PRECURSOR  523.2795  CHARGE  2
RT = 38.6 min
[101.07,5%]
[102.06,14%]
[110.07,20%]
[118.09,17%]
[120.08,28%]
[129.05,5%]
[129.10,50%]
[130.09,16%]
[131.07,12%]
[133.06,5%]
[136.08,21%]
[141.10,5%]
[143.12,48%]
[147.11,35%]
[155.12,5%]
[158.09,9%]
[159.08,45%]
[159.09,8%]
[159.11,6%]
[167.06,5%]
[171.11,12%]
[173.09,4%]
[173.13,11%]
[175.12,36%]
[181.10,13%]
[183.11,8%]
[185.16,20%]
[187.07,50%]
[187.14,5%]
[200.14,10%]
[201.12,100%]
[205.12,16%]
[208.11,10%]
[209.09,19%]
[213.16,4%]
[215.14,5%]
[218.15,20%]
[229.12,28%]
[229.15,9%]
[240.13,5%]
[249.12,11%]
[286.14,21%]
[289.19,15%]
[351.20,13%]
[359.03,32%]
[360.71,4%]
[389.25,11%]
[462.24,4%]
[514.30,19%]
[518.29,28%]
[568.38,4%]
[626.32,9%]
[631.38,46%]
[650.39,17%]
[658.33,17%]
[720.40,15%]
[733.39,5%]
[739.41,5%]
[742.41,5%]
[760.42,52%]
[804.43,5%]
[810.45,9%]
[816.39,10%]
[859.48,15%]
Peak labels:
imm E	102.06
y1-NH3	158.09
a2	159.08
y1	175.12
b2	187.07
b3	286.14
y3	389.25
y4	518.29
y5	631.38
y6-H2O	742.41
y6	760.42
y7	859.48
First choice: DAVEIETLR
Confidence: 0.99
Modifications: none
Formula: C44H76N12O17
Calculated monoisotopic mass: 1044.5451 Da
Precursor mass error: -0.7 ppm
Backbone bonds with an ion: 6 of 8
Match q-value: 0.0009
Taxon: Homo sapiens
Observed mass: 1044.544 Da
Termini: one end was not made by the enzyme

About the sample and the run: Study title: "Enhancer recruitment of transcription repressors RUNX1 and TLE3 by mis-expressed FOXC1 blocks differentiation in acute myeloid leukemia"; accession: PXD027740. Source species: Homo sapiens. Conditions of this sample: clinical group: acute myeloid leukemia; treatment: FOXC1 antibody pull-down; extract: RIME immunoprecipitate. The sample was digested using trypsin. Spectra were acquired by HCD fragmentation; the instrument was Q Exactive.